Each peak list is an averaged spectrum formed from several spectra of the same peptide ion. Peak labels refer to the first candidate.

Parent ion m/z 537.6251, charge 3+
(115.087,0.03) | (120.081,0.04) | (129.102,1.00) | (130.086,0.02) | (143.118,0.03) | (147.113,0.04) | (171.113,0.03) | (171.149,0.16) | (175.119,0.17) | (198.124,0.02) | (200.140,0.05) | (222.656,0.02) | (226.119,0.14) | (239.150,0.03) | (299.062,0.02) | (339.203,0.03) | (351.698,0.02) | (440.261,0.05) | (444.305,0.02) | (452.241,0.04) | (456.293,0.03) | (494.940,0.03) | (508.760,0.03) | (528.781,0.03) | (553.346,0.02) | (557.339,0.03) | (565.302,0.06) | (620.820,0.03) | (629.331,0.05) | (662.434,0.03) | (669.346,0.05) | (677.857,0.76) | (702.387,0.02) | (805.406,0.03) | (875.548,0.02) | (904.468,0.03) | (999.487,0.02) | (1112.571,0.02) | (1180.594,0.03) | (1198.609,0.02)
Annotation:
175.12,y1 +R
444.31,y3 +IR
222.66,y3++
702.39,y5 +EE
351.70,y5++
508.76,y8++ +NAE
565.30,y9++ +I
629.33,y10++ +Q
677.86,y11++ +P
452.24,y11+++
494.94,y12+++ +K
999.49,y8-NH3
1112.57,y9-NH3
620.82,y10-NH3++
669.35,y11-NH3++
239.15,b3-H2O
120.08,b3-H2O++
198.12,internal PQ-CO
200.14,internal AK
226.12,internal PQ
339.20,internal PQI
Likeliest peptide: GAKPQINAEEEIRR, probability 99%
Formula: C67H115N23O23
Theoretical neutral mass: 1609.8536 Da
Intensity explained: 50%
Source protein: NH(3)-dependent NAD(+) synthetase (nadE, P18843)
Position in protein: 12-25
Organism: Escherichia coli

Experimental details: The sample was prepared from Escherichia coli. Ions fragmented via HCD.